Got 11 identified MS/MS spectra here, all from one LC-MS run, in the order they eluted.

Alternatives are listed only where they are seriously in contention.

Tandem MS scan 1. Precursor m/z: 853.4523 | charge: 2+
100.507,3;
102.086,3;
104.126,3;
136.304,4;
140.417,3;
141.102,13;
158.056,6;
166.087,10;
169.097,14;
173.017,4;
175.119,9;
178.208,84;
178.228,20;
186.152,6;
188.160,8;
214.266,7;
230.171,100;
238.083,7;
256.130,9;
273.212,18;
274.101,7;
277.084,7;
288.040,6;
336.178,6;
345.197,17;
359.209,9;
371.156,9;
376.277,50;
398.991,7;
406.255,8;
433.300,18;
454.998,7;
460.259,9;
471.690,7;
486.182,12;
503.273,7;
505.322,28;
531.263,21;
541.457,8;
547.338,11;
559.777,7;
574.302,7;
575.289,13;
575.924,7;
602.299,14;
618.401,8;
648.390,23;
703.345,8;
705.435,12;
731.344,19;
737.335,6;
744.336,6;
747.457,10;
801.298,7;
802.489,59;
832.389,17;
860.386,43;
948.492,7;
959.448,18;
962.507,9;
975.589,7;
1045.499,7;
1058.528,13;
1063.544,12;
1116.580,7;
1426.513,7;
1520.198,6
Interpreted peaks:
y(1) +K[TMT6plex] 376.277
y(2) +G 433.300
y(3) +N 547.338
y(4) +T 648.390
y(5) +V 747.457
b(1) +[TMT6plex]-D 345.197
b(3) +GE 531.263
b(4) +A 602.299
b(5) +E 731.344
b(6) +E 860.386
b(7) +V 959.448
b(8) +V 1058.528
a(3) 503.273
a(4) 574.302
a(5) 703.345
a(6) 832.389
whole tag 230.171
Candidates:
#1 [TMT6plex]-DGEAEEVVTNGK[TMT6plex] | very high, 99%
Modified residues: a TMT 6/10/11-plex tag on the N-terminus and a TMT 6/10/11-plex tag on K12
Monoisotopic mass: 1704.8936 Da
Order not shown by the fragments: G2-E3

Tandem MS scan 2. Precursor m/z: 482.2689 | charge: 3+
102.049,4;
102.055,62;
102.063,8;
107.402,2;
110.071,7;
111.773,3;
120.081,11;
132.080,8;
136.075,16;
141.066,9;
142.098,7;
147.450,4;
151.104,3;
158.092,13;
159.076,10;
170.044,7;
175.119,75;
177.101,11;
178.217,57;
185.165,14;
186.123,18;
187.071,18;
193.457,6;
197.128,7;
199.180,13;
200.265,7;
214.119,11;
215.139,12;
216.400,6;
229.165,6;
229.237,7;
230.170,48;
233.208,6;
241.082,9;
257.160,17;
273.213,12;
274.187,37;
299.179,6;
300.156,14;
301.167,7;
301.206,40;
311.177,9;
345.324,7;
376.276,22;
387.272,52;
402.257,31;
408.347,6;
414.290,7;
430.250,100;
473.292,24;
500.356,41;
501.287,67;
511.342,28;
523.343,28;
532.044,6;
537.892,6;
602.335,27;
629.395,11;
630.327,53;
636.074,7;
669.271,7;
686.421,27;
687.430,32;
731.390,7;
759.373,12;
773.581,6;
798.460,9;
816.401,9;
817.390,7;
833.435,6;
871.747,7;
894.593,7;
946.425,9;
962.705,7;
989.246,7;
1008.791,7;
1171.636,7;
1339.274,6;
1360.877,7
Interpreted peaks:
y(1) +R 175.119
y(2) +V 274.187
y(3) +L 387.272
y(4) +L 500.356
y(5) +E 629.395
y(6) +G 686.421
b(1) +[TMT6plex]-A 301.206
b(2) +E 430.250
b(3) +A 501.287
b(4) +E 630.327
b(5) +E 759.373
b(6) +G 816.401
y(1)-NH3 158.092
y(2)-NH3 257.160
a(1) 273.213
a(2) 402.257
a(3) 473.292
a(4) 602.335
internal EG-CO 159.076
internal EG 187.071
internal GEL 300.156
immonium E 102.055
whole tag 230.170
Candidates:
#1 [TMT6plex]-AEAEEGELLVR | very high, 99%
Modified residues: a TMT 6/10/11-plex tag on the N-terminus
Monoisotopic mass: 1443.7772 Da
Order not shown by the fragments: none

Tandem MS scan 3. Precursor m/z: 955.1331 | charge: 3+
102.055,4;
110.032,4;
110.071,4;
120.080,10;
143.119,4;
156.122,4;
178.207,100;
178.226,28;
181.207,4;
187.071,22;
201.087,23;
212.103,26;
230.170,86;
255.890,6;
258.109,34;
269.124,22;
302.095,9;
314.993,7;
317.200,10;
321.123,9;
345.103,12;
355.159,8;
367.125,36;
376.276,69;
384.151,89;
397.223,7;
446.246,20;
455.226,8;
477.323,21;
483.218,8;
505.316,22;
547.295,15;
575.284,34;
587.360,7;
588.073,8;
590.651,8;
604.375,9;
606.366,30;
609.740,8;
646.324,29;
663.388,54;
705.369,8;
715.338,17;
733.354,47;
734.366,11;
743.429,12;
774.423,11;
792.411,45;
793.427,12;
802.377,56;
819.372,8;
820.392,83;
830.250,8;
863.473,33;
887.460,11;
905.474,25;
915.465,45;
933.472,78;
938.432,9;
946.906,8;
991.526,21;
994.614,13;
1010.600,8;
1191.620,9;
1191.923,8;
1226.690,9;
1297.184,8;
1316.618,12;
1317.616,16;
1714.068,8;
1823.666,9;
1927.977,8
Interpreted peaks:
y(1) +K[TMT6plex] 376.276
y(2) +E 505.316
y(3) +T 606.366
y(4) +G 663.388
y(6) +AE 863.473
y(8) +GA 991.526
y(10) +AE 1191.620
b(1) +[TMT6plex]-S 317.200
b(2) +E 446.246
b(3) +E 575.284
b(4) +A 646.324
b(5) +S 733.354
b(6) +S 820.392
b(7) +L 933.472
b(11) 1316.618
y(5)-H2O 774.423
b(5)-H2O 715.338
b(6)-H2O 802.377
b(7)-H2O 915.465
a(3) 547.295
a(7) 905.474
internal GE 187.071
internal EA 201.087
internal PN 212.103
internal AGE 258.109
internal PNG 269.124
internal PNGD 384.151
internal PNGDV 483.218
immonium E 102.055
whole tag 230.170
b(11) M+1 1317.616
Candidates:
#1 [TMT6plex]-SEEASSLPNGDVAGEAEGAAEGTEK[TMT6plex] | very high, 99%
Modified residues: a TMT 6/10/11-plex tag on the N-terminus and a TMT 6/10/11-plex tag on K25
Monoisotopic mass: 2862.3772 Da
Order not shown by the fragments: P8-D11, V12-E15, A16-E17, G18-A19, A20-E21

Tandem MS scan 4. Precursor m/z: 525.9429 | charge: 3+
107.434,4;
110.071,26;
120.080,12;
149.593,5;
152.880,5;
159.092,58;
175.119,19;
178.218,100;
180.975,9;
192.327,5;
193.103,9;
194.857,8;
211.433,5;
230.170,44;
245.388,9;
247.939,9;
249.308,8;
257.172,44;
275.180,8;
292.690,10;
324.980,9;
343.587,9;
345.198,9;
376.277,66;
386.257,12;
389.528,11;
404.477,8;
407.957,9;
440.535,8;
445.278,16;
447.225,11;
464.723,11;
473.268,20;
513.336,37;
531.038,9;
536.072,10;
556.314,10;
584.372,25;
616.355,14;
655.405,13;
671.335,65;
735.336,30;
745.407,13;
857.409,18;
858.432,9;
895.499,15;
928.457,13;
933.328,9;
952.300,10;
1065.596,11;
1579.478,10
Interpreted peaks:
y(1) +K[TMT6plex] 376.277
y(2) +H 513.336
y(2)(2+) 257.172
y(3) +A 584.372
y(3)(2+) 292.690
y(4) +A 655.405
b(2) +[TMT6plex]-GW 473.268
b(4) +M[Oxidation]D 735.336
b(4)-CH4SO 671.335
b(6)-CH4SO 928.457
a(2) 445.278
immonium H 110.071
immonium W 159.092
whole tag 230.170
Candidates:
#1 [TMT6plex]-GWM[Oxidation]DWAAHK[TMT6plex] | very high, 99%
Modified residues: a TMT 6/10/11-plex tag on the N-terminus, oxidation on M3 and a TMT 6/10/11-plex tag on K9
Monoisotopic mass: 1574.8070 Da
Order not shown by the fragments: G1-W2, M3-D4

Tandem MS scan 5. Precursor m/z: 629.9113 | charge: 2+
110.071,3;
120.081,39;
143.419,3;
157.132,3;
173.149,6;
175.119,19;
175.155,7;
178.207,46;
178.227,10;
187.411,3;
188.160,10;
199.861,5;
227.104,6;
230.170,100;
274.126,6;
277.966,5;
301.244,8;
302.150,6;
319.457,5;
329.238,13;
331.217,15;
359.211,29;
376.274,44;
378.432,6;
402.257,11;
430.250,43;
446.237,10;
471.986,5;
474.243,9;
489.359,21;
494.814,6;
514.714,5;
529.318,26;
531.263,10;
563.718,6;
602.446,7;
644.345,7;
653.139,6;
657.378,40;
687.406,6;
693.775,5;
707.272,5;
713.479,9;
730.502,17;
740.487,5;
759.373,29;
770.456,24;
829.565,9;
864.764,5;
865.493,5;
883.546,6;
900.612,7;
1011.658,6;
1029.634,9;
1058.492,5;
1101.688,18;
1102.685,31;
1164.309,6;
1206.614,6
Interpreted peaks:
y(1) +K[TMT6plex] 376.274
y(2) +L 489.359
y(3) +L 602.446
y(4) +Q 730.502
y(5) +V 829.565
y(6) +A 900.612
b(1) +[TMT6plex]-E 359.211
b(2) +A 430.250
b(3) +V 529.318
b(4) +Q 657.378
b(5) +L 770.456
b(6) +L 883.546
y(4)-NH3 713.479
a(1) 331.217
a(2) 402.257
whole tag 230.170
Candidates:
#1 [TMT6plex]-EAVQLLK[TMT6plex] | very high, 99%
Modified residues: a TMT 6/10/11-plex tag on the N-terminus and a TMT 6/10/11-plex tag on K7
Monoisotopic mass: 1257.8062 Da
Order not shown by the fragments: none

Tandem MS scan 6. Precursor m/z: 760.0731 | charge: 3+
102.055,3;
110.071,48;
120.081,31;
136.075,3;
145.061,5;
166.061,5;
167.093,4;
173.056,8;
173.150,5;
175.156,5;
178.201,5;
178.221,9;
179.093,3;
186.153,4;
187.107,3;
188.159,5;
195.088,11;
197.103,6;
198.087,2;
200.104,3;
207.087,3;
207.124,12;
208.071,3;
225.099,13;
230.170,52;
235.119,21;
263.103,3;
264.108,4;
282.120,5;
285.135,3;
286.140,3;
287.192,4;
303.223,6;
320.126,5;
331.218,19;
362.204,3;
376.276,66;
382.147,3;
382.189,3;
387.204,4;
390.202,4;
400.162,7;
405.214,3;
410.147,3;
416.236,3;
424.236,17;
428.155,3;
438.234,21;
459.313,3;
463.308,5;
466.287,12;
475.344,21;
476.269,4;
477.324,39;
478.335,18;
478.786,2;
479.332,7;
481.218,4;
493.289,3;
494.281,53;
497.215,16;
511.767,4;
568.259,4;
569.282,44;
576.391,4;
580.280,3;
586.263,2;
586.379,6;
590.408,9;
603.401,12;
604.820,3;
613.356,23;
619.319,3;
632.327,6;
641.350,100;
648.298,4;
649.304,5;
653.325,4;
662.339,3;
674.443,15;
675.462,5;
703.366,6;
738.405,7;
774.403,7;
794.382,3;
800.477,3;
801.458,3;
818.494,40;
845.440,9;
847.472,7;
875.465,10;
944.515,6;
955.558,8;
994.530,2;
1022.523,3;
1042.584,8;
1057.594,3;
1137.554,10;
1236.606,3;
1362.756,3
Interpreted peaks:
y(1) +K[TMT6plex] 376.276
y(2) +V 475.344
y(3) +Q 603.401
y(4) +A 674.443
y(6) +GS 818.494
y(7) +H 955.558
y(8) +S 1042.584
b(1) +[TMT6plex]-T 331.218
b(2) +Y 494.281
b(3) +F 641.350
b(4) +P 738.405
b(5) +H 875.465
b(5)(2+) 438.234
b(6) +F 1022.523
b(6)(2+) 511.767
b(7) +D 1137.554
b(7)(2+) 569.282
b(8) +V 1236.606
b(9)(2+) +S 662.339
y(3)-NH3 586.379
y(6)-H2O 800.477
y(6)-NH3 801.458
b(2)-H2O 476.269
b(9)-H2O(2+) 653.325
a(1) 303.223
a(2) 466.287
a(3) 613.356
a(5) 847.472
a(6) 994.530
internal GS 145.061
internal HG-CO 167.093
internal VS 187.107
internal HG 195.088
internal SH-CO 197.103
internal AQ 200.104
internal SH-H2O 207.087
internal PH-CO 207.124
internal SH 225.099
internal PH 235.119
internal FD 263.103
internal SHG-H2O 264.108
internal SHG 282.120
internal HF 285.135
internal FPH 382.189
internal HFD 400.162
internal PHFD 497.215
immonium H 110.071
immonium F 120.081
immonium Y 136.075
whole tag 230.170
Candidates:
#1 [TMT6plex]-TYFPHFDVSHGSAQVK[TMT6plex] | very high, 99%
Modified residues: a TMT 6/10/11-plex tag on the N-terminus and a TMT 6/10/11-plex tag on K16
Monoisotopic mass: 2277.1948 Da
Order not shown by the fragments: G11-S12

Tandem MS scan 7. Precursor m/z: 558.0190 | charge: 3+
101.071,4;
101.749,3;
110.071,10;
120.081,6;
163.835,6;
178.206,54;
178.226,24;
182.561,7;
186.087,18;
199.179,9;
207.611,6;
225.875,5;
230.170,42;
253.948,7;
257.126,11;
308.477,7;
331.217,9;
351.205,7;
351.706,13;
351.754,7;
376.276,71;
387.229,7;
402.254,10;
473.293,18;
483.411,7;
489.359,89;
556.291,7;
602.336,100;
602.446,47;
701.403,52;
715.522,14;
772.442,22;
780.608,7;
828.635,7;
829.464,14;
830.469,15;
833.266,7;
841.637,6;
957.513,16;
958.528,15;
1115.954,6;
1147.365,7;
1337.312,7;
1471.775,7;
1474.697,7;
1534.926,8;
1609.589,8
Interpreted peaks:
y(1) +K[TMT6plex] 376.276
y(2) +I 489.359
y(3) +I 602.446
y(4) +L 715.522
b(1) +[TMT6plex]-T 331.217
b(2) +A 402.254
b(3) +A 473.293
b(4) +E 602.336
b(5) +V 701.403
b(6) +A 772.442
b(7) +G 829.464
b(8) +Q 957.513
internal GQ 186.087
internal AGQ 257.126
immonium Q 101.071
whole tag 230.170
b(7) M+1 830.469
Candidates:
#1 [TMT6plex]-TAAEVAGQLIIK[TMT6plex] | very high, 99%
Modified residues: a TMT 6/10/11-plex tag on the N-terminus and a TMT 6/10/11-plex tag on K12
Monoisotopic mass: 1671.0337 Da
Order not shown by the fragments: none

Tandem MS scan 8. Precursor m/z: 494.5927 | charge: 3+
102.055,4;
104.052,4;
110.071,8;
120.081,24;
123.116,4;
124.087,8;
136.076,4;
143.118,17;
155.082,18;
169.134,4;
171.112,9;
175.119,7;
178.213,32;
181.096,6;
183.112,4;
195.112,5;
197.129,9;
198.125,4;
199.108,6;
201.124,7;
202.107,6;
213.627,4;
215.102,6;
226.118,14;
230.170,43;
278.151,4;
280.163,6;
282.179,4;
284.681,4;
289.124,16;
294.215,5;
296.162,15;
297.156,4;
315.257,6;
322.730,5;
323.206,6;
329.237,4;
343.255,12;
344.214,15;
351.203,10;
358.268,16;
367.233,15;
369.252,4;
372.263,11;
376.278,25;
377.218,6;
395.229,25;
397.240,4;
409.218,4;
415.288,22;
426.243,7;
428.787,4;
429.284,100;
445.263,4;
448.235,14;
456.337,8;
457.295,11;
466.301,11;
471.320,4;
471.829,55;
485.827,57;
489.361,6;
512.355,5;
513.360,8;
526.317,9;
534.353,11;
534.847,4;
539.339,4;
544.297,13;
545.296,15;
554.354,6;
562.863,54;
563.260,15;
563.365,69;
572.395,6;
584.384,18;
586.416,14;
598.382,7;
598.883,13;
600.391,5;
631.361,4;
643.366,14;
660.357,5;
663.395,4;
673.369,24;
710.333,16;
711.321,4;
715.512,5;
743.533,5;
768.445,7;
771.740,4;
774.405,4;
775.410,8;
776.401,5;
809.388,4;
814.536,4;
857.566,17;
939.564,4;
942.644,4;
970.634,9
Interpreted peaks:
y(1) +R 175.119
y(3) +C[Carbamidomethyl]I 448.235
y(4) +D 563.260
y(5) +F 710.333
y(6) +V 809.388
b(1) +[TMT6plex]-N 344.214
b(2) +L 457.295
b(4) +SE 673.369
b(3)-H2O 526.317
immonium E 102.055
immonium F 120.081
whole tag 230.170
Candidates:
#1 [TMT6plex]-NLSEVFDC[Carbamidomethyl]IR | high, 90%
Modified residues: a TMT 6/10/11-plex tag on the N-terminus and carbamidomethylation on C8
Monoisotopic mass: 1480.7547 Da
Order not shown by the fragments: S3-E4, C8-I9

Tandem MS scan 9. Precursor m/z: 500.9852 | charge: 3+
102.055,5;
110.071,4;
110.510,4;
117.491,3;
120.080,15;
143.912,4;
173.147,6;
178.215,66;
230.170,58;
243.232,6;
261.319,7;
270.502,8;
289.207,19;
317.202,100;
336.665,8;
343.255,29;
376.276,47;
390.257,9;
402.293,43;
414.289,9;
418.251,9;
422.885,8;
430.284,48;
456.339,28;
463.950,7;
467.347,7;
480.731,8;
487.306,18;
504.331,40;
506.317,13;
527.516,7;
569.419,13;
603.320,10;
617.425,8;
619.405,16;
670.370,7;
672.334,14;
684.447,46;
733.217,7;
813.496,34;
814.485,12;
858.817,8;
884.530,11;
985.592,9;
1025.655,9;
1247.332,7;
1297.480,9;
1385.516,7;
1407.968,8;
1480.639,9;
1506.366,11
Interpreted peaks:
y(1) +K[TMT6plex] 376.276
y(2) +Q 504.331
y(3) +I 617.425
b(1) +[TMT6plex]-L 343.255
b(2) +L 456.339
b(3) +I 569.419
b(4) +D 684.447
b(5) +E 813.496
b(6) +A 884.530
y(2)-NH3 487.306
immonium E 102.055
whole tag 230.170
Candidates:
#1 [TMT6plex]-LLIDEAIQK[TMT6plex] | very high, 99%
Modified residues: a TMT 6/10/11-plex tag on the N-terminus and a TMT 6/10/11-plex tag on K9
Monoisotopic mass: 1499.9329 Da
Order not shown by the fragments: none

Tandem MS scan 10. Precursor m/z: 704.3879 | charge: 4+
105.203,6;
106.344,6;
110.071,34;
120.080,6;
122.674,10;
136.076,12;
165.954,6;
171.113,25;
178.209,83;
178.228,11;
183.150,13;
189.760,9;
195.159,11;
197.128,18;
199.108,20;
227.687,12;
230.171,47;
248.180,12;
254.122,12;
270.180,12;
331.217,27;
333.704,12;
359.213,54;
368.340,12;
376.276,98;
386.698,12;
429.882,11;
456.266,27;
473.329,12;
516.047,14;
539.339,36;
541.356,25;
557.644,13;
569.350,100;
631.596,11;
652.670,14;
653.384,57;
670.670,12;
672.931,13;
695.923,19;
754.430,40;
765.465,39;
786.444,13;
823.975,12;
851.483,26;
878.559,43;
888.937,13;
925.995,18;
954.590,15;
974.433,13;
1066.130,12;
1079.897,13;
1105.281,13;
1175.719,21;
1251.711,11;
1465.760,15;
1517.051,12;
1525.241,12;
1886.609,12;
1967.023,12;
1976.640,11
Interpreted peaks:
y(1) +K[TMT6plex] 376.276
y(2) +Y 539.339
y(3) +N 653.384
y(4) +T 754.430
y(5) +P 851.483
b(1) +[TMT6plex]-E 359.213
b(2) +P 456.266
b(3) +I 569.350
b(5) +PV 765.465
b(6) +L 878.559
b(9) +PTV 1175.719
b(15)(2+) 925.995
b(12)-H2O(2+) 786.444
a(1) 331.217
a(3) 541.356
internal GI 171.113
internal PV 197.128
internal PT 199.108
immonium H 110.071
immonium Y 136.076
whole tag 230.171
Candidates:
#1 [TMT6plex]-EPIPVLPTVHYNM[Oxidation]GGIPTNYK[TMT6plex] | very high, 99%
Modified residues: a TMT 6/10/11-plex tag on the N-terminus, oxidation on M13 and a TMT 6/10/11-plex tag on K21
Monoisotopic mass: 2813.5192 Da
Order not shown by the fragments: P4-V5, P7-V9, H10-G15

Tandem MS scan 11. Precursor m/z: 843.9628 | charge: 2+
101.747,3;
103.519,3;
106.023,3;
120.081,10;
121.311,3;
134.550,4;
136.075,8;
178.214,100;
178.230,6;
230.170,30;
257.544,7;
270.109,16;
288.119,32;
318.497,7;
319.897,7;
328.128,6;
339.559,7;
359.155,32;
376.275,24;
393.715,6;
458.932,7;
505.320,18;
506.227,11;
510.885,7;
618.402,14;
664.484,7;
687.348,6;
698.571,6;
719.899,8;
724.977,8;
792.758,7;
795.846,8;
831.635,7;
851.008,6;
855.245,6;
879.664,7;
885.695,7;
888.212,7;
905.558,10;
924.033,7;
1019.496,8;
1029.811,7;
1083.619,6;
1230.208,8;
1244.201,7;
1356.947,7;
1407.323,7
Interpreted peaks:
y(1) +K[TMT6plex] 376.275
y(2) +E 505.320
y(3) +L 618.402
y(6) +SSL 905.558
b(3) +[Acetyl]-STG 288.119
b(4) +A 359.155
b(5) +F 506.227
y(11)-H2O(2+) 719.899
b(3)-H2O 270.109
immonium F 120.081
immonium Y 136.075
whole tag 230.170
Candidates:
#1 [Acetyl]-STGAFYISSLLEK[TMT6plex] | very high, 99%
Modified residues: acetylation on the N-terminus and a TMT 6/10/11-plex tag on K13
Monoisotopic mass: 1685.9079 Da
Order not shown by the fragments: S1-G3, Y6-I7, S8-L10

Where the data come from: Sampled organism(s): Mus musculus. Conditions of this sample: run type: fraction series; material: tibialis anterior muscle. The enzyme used for digestion was trypsin. Precursors were fragmented using HCD; instrument: LTQ Orbitrap Elite.